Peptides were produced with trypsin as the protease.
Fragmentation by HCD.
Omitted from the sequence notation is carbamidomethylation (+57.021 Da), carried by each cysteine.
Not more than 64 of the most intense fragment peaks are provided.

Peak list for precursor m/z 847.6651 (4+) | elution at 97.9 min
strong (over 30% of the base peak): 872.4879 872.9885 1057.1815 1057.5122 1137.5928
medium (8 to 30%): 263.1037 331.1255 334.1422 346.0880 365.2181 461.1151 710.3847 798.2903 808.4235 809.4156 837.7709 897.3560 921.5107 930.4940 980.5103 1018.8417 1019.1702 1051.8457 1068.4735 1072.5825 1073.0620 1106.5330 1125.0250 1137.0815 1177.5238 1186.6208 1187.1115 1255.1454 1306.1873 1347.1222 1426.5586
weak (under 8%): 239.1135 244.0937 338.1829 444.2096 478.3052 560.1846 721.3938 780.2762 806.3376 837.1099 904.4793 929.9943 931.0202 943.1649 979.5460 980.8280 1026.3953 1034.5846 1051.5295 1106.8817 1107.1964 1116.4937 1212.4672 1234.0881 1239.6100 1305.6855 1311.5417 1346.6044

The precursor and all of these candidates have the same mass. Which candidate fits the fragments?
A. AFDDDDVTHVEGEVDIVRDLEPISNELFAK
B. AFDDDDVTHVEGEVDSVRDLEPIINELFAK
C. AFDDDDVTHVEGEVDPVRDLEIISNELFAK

Final answer: C, AFDDDDVTHVEGEVDPVRDLEIISNELFAK. Compare the matched b and y ions: 20 for A, 17 for B and 22 for C.

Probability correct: 0.99
Fragment annotation: 239.11 = internal-TH, 244.09 = internal-NE, 263.10 = internal-FD, 331.13 = internal-SNE, 334.14 = b3, 338.18 = internal-VTH, 346.09 = internal-DDD, 365.22 = y3, 444.21 = internal-ISNE, 461.12 = internal-DDDD, 478.31 = y4, 710.38 = internal-PVRDLE, 721.39 = y6, 808.42 = y7, 837.11 = y22³⁺, 872.49 = y15²⁺, 872.99 = y15²⁺ M+1, 904.48 = y8-NH3, 921.51 = y8, 929.99 = y16²⁺, 930.49 = y16²⁺ M+1, 979.55 = y17²⁺, 980.51 = y26³⁺, 1018.84 = y27³⁺, 1019.17 = y27³⁺ M+1, 1034.58 = y9, 1057.18 = y28³⁺, 1057.51 = b28³⁺, 1072.58 = y19²⁺, 1137.08 = y20²⁺, 1137.59 = y20²⁺ M+1, 1177.52 = b21²⁺, 1186.62 = y21²⁺, 1234.09 = b22²⁺, 1255.15 = y22²⁺, 1305.69 = y23²⁺, 1306.19 = y23²⁺ M+1